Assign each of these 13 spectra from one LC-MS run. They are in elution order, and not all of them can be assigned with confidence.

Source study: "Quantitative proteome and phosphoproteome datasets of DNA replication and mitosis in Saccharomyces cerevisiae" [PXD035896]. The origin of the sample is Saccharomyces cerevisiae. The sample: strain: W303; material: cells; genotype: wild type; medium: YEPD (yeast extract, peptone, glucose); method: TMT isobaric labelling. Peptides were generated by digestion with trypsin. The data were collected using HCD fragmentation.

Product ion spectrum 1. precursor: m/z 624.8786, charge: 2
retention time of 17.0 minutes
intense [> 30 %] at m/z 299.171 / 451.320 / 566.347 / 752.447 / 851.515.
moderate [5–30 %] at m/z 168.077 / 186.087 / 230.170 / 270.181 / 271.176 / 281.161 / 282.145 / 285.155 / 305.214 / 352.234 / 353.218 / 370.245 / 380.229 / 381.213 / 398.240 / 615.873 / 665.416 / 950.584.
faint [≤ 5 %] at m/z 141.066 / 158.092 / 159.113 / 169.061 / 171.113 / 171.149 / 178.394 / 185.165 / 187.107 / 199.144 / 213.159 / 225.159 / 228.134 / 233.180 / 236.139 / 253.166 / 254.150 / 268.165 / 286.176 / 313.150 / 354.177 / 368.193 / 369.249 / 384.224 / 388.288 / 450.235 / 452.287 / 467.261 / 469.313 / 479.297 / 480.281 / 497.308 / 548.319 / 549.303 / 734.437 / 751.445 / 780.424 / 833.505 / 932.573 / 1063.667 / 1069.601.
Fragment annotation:
mz,ion
451.320,y1 +K[+304.2071]
566.347,y2 +D
665.416,y3 +V
752.447,y4 +S
851.515,y5 +V
950.584,y6 +V
1063.667,y7 +L
186.087,b2 +QG
299.171,b3 +L
398.240,b4 +V
497.308,b5 +V
734.437,y4-H2O
833.505,y5-H2O
932.573,y6-H2O
168.077,b2-H2O
169.061,b2-NH3
281.161,b3-H2O
282.145,b3-NH3
380.229,b4-H2O
381.213,b4-NH3
479.297,b5-H2O
480.281,b5-NH3
780.424,b8-H2O
158.092,a2
271.176,a3
370.245,a4
469.313,a5
615.873,precursor-H2O^2+
159.113,internal VS-CO
171.113,internal GL
171.149,internal VV-CO
185.165,internal LV-CO
187.107,internal VS
199.144,internal VV
213.159,internal LV
268.165,internal VVS-H2O
270.181,internal GLV
286.176,internal VVS
369.249,internal GLVV
305.214,cleaved tag
Putative peptide: QGLVVSVDK[+304.2071] (0.99)
Cleavages seen: 7 of 8
Protein match: Multiprotein-bridging factor 1 (MBF1, O14467)
Residues the ladder does not order: Q1-G2

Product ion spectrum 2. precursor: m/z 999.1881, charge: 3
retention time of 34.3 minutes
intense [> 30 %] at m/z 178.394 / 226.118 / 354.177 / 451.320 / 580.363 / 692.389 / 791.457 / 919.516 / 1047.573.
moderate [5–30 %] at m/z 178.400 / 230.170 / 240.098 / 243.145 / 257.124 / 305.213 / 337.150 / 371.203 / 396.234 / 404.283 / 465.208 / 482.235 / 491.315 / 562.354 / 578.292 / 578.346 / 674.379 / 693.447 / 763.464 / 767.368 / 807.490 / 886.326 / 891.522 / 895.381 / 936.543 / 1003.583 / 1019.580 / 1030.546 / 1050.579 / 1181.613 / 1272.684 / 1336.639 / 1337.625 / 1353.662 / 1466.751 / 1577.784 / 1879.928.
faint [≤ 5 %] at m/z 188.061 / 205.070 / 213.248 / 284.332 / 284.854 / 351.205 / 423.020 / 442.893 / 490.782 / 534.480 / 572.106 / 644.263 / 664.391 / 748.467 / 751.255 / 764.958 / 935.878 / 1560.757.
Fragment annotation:
mz,ion
451.320,y1 +K[+304.2071]
580.363,y2 +E
693.447,y3 +L
807.490,y4 +N
1050.579,y6 +EN
1181.613,y7 +M
1353.662,y9 +GD
1466.751,y10 +L
404.283,b1 +[+304.2071]-V
491.315,b2 +S
578.346,b3 +S
692.389,b4 +N
791.457,b5 +V
919.516,b6 +Q
1047.573,b7 +Q
1272.684,b9 +PQ
562.354,y2-H2O
1336.639,y9-NH3
1577.784,y11-NH3
674.379,b4-H2O
1030.546,b7-NH3
664.391,a4
763.464,a5
891.522,a6
1019.580,a7
226.118,internal QP
257.124,internal QQ
354.177,internal QQP
482.235,internal QQPQ
305.213,cleaved tag
Putative peptide: [+304.2071]-VSSNVQQPQQQLGDMENNLEK[+304.2071] with an M+1 precursor (0.98)
Cleavages seen: 16 of 20
Protein match: Regulator of Ty1 transposition protein 102 (RTT102, P53330)
Residues the ladder does not order: P8-Q9, G13-D14, E16-N17

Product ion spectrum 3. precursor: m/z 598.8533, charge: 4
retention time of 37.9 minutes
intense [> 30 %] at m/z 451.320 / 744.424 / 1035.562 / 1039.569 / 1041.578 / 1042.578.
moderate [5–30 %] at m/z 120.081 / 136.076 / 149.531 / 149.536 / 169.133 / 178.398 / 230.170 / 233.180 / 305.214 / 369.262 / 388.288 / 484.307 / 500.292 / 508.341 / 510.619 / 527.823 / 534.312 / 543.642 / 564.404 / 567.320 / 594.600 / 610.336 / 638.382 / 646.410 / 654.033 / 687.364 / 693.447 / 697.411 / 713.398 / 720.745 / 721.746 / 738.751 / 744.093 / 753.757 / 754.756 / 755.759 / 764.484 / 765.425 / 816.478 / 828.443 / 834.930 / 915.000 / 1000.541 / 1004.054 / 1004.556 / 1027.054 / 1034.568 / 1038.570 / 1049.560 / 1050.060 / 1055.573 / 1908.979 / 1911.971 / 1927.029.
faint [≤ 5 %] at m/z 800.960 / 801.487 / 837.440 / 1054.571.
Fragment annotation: no ion series assigned
Putative peptide: no reliable match

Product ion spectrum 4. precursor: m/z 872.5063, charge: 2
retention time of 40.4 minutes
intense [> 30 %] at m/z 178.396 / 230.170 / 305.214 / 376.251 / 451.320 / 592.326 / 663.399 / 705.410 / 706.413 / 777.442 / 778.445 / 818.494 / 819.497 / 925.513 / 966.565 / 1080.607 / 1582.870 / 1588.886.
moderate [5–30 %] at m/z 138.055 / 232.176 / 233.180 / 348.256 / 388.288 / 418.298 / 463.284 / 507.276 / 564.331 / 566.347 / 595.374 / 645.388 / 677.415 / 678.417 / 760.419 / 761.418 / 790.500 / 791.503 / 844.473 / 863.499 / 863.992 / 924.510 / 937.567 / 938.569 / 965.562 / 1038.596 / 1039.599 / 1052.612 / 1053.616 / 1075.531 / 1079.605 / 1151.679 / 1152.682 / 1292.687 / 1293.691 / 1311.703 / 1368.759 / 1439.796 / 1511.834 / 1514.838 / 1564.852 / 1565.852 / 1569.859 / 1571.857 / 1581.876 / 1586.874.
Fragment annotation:
mz,ion
451.320,y1 +K[+304.2071]
566.347,y2 +D
663.399,y3 +P
777.442,y4 +N
924.510,y5 +F
376.251,b1 +[+304.2071]-A
463.284,b2 +S
592.326,b3 +E
705.410,b4 +L
818.494,b5 +L
965.562,b6 +F
1079.605,b7 +N
645.388,y3-H2O
760.419,y4-NH3
348.256,a1
564.331,a3
677.415,a4
790.500,a5
937.567,a6
305.214,cleaved tag
678.417,a4 13C
706.413,b4 13C
761.418,y4-NH3 13C
778.445,y4 13C
791.503,a5 13C
819.497,b5 13C
925.513,y5 13C
938.569,a6 13C
966.565,b6 13C
1080.607,b7 13C
Putative peptide: [+304.2071]-ASELLFNPDK[+304.2071] with an M+2 precursor (0.99)
Cleavages seen: 9 of 9
Protein match: Nucleoporin NUP116/NSP116 (NUP116, Q02630)
Residues the ladder does not order: none

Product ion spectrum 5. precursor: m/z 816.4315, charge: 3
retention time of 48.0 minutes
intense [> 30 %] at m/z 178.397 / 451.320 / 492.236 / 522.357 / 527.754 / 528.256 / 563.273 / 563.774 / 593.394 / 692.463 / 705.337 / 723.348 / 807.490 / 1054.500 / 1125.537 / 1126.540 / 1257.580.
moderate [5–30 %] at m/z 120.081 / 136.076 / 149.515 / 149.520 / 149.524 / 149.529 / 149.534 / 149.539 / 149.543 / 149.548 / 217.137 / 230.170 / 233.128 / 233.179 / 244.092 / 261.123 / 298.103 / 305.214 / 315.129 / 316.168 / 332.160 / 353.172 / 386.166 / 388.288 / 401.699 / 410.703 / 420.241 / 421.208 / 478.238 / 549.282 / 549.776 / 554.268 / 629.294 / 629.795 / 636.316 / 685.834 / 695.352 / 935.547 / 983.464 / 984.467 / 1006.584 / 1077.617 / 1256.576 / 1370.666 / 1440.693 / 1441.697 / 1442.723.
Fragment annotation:
mz,ion
451.320,y1 +K[+304.2071]
522.357,y2 +A
593.394,y3 +A
692.463,y4 +V
807.490,y5 +D
935.547,y6 +Q
1006.584,y7 +A
1077.617,y8 +A
420.241,b1 +[+304.2071]-D
549.282,b2 +E
636.316,b3 +S
723.348,b4 +S
983.464,b6 +PY
1054.500,b7 +A
1125.537,b8 +A
1256.576,b9 +M
1440.693,b11 +LA
705.337,b4-H2O
695.352,a4
315.129,internal AQD
316.168,internal AML
332.160,internal PYA
386.166,internal AAQD
136.076,imm Y
305.214,cleaved tag
984.467,b6 13C
1126.540,b8 13C
1257.580,b9 13C
1441.697,b11 13C
Putative peptide: [+304.2071]-DESSPYAAMLAAQDVAAK[+304.2071] with an M+1 precursor (0.99)
Cleavages seen: 16 of 17
Residues the ladder does not order: P5-Y6

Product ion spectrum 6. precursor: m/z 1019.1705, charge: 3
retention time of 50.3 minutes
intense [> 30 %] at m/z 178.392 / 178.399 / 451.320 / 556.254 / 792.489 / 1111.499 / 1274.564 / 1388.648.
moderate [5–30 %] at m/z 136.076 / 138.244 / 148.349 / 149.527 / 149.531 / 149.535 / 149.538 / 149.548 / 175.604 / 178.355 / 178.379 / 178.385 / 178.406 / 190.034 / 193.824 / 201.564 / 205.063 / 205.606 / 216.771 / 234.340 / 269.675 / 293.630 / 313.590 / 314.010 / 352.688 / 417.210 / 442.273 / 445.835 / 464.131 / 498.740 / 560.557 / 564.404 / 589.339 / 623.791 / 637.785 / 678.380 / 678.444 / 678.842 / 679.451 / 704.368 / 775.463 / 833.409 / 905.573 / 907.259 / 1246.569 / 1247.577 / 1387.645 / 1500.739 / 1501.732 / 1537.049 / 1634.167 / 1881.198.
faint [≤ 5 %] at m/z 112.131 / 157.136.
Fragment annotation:
mz,ion
451.320,y1 +K[+304.2071]
564.404,y2 +L
678.444,y3 +N
792.489,y4 +N
905.573,y5 +I
442.273,b1 +[+304.2071]-H
589.339,b2 +F
704.368,b3 +D
352.688,b3^2+
833.409,b4 +E
417.210,b4^2+
498.740,b5^2+ +Y
1111.499,b6 +D
556.254,b6^2+
1274.564,b7 +Y
637.785,b7^2+
1387.645,b8 +I
1500.739,b9 +I
775.463,y4-NH3
1246.569,a7
205.063,internal GM[+15.9949]
136.076,imm Y
679.451,y3 13C
1247.577,a7 13C
1388.648,b8 13C
1501.732,b9 13C
Putative peptide: [+304.2071]-HFDEYDYIIGM[+15.9949]DESNINNLK[+304.2071] with an M+1 precursor (0.95)
Cleavages seen: 14 of 19
Protein match: Low molecular weight phosphotyrosine protein phosphatase (LTP1, P40347)
Residues the ladder does not order: G10-N15

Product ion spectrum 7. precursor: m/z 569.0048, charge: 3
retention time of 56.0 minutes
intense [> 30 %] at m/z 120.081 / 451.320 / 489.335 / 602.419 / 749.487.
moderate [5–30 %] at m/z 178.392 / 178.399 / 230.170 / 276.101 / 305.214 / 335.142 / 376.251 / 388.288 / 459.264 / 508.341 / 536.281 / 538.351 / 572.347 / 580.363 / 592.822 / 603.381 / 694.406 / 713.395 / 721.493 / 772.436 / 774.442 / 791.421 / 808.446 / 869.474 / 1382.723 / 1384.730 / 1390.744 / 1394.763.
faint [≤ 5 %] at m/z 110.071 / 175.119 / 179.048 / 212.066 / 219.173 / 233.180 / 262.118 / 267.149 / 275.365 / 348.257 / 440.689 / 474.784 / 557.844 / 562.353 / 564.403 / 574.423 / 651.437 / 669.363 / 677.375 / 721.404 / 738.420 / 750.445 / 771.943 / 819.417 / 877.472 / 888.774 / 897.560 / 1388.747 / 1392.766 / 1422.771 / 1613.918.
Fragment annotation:
mz,ion
451.320,y1 +K[+304.2071]
580.363,y2 +E
694.406,y3 +N
808.446,y4 +N
376.251,b1 +[+304.2071]-A
489.335,b2 +L
602.419,b3 +L
749.487,b4 +F
562.353,y2-H2O
677.375,y3-NH3
791.421,y4-NH3
348.257,a1
574.423,a3
721.493,a4
262.118,internal FN
120.081,imm F
305.214,cleaved tag
Putative peptide: [+304.2071]-ALLFFNNEK[+304.2071] with an M+1 precursor (0.99)
Cleavages seen: 8 of 8
Protein match: 26S proteasome regulatory subunit RPN12 (RPN12, P32496)
Residues the ladder does not order: none

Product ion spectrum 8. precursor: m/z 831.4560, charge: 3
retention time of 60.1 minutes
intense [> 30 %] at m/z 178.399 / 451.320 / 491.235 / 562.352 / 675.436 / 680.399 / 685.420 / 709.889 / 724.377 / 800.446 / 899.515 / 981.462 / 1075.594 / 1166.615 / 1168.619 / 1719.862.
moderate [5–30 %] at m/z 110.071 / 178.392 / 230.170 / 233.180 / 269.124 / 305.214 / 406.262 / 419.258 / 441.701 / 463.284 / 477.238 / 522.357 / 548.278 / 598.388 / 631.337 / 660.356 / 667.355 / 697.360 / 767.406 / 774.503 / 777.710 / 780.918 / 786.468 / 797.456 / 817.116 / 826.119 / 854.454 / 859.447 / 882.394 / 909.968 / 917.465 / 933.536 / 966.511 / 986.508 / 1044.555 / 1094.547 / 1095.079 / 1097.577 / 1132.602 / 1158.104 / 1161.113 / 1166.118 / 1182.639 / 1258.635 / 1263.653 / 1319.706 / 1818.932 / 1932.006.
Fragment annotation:
mz,ion
451.320,y1 +K[+304.2071]
598.388,y2 +F
685.420,y3 +S
800.446,y4 +D
899.515,y5 +V
882.394,b6
981.462,b7 +V
1094.547,b8 +L
917.465,b7-CH4SO
305.214,cleaved tag
Putative peptide: [+304.2071]-SDGM[+15.9949]GNVLLNATVVDSFK[+304.2071] with an M+1 precursor (0.85)
Cleavages seen: 8 of 17
Protein match: Nucleoporin NUP2 (NUP2, P32499)
Residues the ladder does not order: S1-N6, L9-V13

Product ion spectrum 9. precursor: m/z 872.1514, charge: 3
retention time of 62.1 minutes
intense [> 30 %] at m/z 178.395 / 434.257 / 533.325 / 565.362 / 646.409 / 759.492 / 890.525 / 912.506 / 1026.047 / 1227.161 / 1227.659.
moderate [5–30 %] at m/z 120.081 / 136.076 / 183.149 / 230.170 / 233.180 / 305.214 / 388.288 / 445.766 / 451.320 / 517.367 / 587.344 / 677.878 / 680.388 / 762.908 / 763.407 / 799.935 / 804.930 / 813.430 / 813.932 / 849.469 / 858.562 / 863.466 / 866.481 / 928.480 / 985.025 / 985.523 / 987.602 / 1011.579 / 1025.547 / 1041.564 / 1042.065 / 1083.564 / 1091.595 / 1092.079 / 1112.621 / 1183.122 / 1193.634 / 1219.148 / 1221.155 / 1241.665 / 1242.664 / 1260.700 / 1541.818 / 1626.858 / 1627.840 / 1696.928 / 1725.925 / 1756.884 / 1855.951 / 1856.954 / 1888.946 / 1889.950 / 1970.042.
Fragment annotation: no ion series assigned
Putative peptide: unidentified

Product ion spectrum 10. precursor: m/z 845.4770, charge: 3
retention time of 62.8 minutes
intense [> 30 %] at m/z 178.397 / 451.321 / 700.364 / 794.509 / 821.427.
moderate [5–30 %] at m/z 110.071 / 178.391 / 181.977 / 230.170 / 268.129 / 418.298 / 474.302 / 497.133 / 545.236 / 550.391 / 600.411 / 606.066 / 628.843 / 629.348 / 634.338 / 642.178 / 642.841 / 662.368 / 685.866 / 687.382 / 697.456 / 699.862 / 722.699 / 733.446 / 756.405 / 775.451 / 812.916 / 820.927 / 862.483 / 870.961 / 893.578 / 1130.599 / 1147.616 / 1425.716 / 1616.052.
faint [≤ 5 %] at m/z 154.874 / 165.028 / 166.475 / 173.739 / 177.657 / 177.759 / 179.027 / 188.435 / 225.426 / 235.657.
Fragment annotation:
mz,ion
451.321,y1 +K[+304.2071]
550.391,y2 +V
697.456,y3 +F
794.509,y4 +P
893.578,y5 +V
418.298,b1 +[+304.2071]-L
662.368,b3 +ED
775.451,b4 +L
862.483,b5 +S
1147.616,b8 +PST
642.841,b9^2+ +H
699.862,b10^2+ +N
756.405,b11^2+ +L
820.927,b12^2+ +E
110.071,imm H
700.364,b10^2+ 13C
821.427,b12^2+ 13C
Putative peptide: [+304.2071]-LEDLSPSTHNLEVPFVK[+304.2071] with an M+1 precursor (0.99)
Cleavages seen: 13 of 16
Protein match: Eukaryotic translation initiation factor 5A-2 (ANB1, P19211)
Residues the ladder does not order: E2-D3, P6-T8

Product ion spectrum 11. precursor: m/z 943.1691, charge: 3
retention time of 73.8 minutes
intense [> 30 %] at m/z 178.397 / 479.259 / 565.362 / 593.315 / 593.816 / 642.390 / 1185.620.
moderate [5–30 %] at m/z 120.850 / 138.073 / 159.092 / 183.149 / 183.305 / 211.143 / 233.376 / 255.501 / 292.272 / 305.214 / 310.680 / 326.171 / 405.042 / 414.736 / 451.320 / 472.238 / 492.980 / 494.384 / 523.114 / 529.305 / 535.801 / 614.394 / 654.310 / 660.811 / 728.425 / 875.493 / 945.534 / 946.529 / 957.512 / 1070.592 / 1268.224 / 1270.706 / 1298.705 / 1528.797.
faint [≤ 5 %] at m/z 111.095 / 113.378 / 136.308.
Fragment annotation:
mz,ion
451.320,y1 +K[+304.2071]
565.362,y2 +N
728.425,y3 +Y
875.493,y4 +F
946.529,y5 +A
1528.797,y10
529.305,b2 +[+304.2071]-SH
642.390,b3 +L
414.736,b4^2+ +W
957.512,b5 +E
479.259,b5^2+
1070.592,b6 +I
535.801,b6^2+
1185.620,b7 +D
593.315,b7^2+
1298.705,b8 +I
614.394,a3
1270.706,a8
183.149,internal IP-CO
211.143,internal IP
326.171,internal DIP
654.310,internal PLDEQA
159.092,imm W
305.214,cleaved tag
593.816,b7^2+ 13C
Putative peptide: [+304.2071]-SHLWEIDIPLDEQAFYNK[+304.2071] with an M+1 precursor (0.99)
Cleavages seen: 12 of 17
Protein match: DNA-directed RNA polymerase III subunit RPC5 (RPC37, P36121)
Residues the ladder does not order: S1-H2, P9-Q13

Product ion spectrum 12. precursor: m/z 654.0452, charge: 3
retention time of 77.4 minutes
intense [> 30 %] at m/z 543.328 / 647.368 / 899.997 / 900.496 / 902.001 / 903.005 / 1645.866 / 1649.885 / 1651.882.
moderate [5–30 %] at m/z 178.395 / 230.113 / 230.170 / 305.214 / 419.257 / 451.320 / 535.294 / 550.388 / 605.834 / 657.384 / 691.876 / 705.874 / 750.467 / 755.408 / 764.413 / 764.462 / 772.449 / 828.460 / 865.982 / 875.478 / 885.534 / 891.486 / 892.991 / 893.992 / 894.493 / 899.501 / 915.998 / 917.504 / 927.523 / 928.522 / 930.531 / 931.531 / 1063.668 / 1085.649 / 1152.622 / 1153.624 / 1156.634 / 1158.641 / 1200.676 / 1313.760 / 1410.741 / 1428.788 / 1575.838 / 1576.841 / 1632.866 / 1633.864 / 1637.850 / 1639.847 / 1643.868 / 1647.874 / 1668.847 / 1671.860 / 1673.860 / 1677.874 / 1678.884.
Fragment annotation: no ion series assigned
Putative peptide: unidentified

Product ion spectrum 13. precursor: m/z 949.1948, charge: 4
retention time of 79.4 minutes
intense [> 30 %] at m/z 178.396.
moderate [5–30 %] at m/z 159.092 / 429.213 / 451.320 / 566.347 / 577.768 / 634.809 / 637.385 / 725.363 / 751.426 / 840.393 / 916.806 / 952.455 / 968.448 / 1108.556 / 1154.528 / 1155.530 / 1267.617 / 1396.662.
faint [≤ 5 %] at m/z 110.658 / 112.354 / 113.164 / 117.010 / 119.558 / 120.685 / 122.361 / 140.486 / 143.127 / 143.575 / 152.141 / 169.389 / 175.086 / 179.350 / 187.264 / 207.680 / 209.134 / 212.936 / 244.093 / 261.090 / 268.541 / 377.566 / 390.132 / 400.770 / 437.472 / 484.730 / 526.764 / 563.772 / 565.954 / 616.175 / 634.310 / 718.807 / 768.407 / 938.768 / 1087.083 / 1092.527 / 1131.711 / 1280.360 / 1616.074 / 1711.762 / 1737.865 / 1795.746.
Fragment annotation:
mz,ion
451.320,y1 +K[+304.2071]
566.347,y2 +D
637.385,y3 +A
751.426,y4 +N
725.363,b4
840.393,b5 +D
968.448,b6 +Q
1154.528,b7 +W
1267.617,b8 +L
1396.662,b9 +E
244.093,internal GGE
390.132,internal EME
429.213,internal WLE
159.092,imm W
1155.530,b7 13C
Putative peptide: [+304.2071]-M[+15.9949]AAMDQWLEMEIGITGGEEDGVN[+0.9840]NENADK[+304.2071] with an M+1 precursor (0.25); or [+304.2071]-M[+15.9949]AAMDQWLEMEIGITGGEEDGVNNENADK[+304.2071] with an M+2 precursor (0.20); or [+304.2071]-MAAM[+15.9949]DQWLEMEIGITGGEEDGVNNENADK[+304.2071] with an M+2 precursor (0.20); or [+304.2071]-M[+15.9949]AAMDQWLEMEIGITGGEEDGVNN[+0.9840]ENADK[+304.2071] with an M+1 precursor (0.20)
Protein match: Fructose-bisphosphate aldolase (FBA1, P14540)